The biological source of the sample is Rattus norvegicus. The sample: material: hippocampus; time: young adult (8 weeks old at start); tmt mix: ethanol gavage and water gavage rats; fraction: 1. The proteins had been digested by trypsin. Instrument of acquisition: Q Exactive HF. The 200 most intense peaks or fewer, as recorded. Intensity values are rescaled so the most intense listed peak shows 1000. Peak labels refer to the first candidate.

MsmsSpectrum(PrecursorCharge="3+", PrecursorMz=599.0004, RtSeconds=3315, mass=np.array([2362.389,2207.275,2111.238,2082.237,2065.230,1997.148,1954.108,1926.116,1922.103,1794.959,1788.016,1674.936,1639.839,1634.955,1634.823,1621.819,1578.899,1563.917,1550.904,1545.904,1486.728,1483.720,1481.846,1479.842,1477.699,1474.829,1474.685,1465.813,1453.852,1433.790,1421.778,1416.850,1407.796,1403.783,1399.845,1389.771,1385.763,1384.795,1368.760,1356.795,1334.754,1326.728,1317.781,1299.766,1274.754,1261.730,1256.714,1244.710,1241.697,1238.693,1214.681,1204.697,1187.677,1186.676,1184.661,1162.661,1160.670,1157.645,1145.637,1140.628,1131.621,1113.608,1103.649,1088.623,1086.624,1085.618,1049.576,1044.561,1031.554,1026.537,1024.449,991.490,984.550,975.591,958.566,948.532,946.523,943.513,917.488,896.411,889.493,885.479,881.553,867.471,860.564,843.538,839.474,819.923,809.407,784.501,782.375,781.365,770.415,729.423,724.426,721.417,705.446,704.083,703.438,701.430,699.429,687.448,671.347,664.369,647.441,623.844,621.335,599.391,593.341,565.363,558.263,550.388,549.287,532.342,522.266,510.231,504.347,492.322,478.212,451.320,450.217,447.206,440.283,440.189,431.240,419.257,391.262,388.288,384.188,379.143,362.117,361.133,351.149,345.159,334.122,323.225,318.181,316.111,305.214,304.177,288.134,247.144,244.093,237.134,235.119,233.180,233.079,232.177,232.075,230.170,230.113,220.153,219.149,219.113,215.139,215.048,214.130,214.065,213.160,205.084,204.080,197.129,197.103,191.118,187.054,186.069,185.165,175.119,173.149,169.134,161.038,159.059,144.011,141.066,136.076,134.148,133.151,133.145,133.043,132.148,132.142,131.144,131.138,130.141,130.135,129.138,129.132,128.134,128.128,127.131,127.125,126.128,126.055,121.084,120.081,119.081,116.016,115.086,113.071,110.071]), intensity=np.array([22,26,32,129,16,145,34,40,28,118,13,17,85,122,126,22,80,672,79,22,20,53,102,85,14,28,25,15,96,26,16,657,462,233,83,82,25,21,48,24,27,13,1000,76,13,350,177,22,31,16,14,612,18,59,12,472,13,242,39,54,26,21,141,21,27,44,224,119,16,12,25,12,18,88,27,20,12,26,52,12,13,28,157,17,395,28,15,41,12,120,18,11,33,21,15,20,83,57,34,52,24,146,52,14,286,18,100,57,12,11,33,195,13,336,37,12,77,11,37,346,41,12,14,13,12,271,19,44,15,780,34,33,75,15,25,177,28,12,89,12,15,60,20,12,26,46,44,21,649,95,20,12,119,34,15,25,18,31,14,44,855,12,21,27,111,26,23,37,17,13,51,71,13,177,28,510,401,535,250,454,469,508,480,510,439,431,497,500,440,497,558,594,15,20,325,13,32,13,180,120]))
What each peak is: y1 (451.320); y2 (550.388); y3 (647.441); y5 (860.564); y6 (975.591); y7 (1103.649); y8 (1204.697); y9 (1317.781); y10 (1416.850); y11 (1563.917); y12 (1634.955); b2 (232.075); b3 (379.143); b4 (478.212); y5-NH3 (843.538); y6-NH3 (958.566); y8-H2O (1186.676); y9-H2O (1299.766); y11-H2O (1545.904); b2-H2O (214.065); b3-H2O (361.133); a2 (204.080); a3 (351.149); a4 (450.217); PV-CO internal (169.134); VL-CO internal (185.165); AF-CO internal (191.118); PV internal (197.129); VL internal (213.160); GR internal (214.130); LT internal (215.139); AF internal (219.113); FV-CO internal (219.149); TQ internal (230.113); QD internal (244.093); FV internal (247.144); AFV internal (318.181); imm. F (120.081); imm. C(cam) (133.043); intact tag (305.214); reporter ion (126.128); reporter ion (127.125); reporter ion (127.131); reporter ion (128.128); reporter ion (128.134); reporter ion (129.132); reporter ion (129.138); reporter ion (130.135); reporter ion (130.141); reporter ion (131.138); reporter ion (131.144); reporter ion (132.142); reporter ion (132.148); reporter ion (133.145); reporter ion (133.151); reporter ion (134.148); imm. F M+1 (121.084); a2 M+1 (205.084); FV-CO internal M+1 (220.153); b2 M+1 (233.079); y8-H2O M+1 (1187.677)
Peptide candidates:
- C[Carbamidomethyl]AFVLTQDGRPVK[TMTpro] [very strong]
Modified residues: carbamidomethylation on C1 and a TMTpro tag on K13
Elemental formula: C73[13C]7H132N20[15N]2O22S
Monoisotopic mass: 1793.9783 Da
Source protein: N-acylglucosamine 2-epimerase (Renbp, P51607)
Location: 104-116
Observed mass: 1793.979 Da
Order not shown by the fragments: G9-R10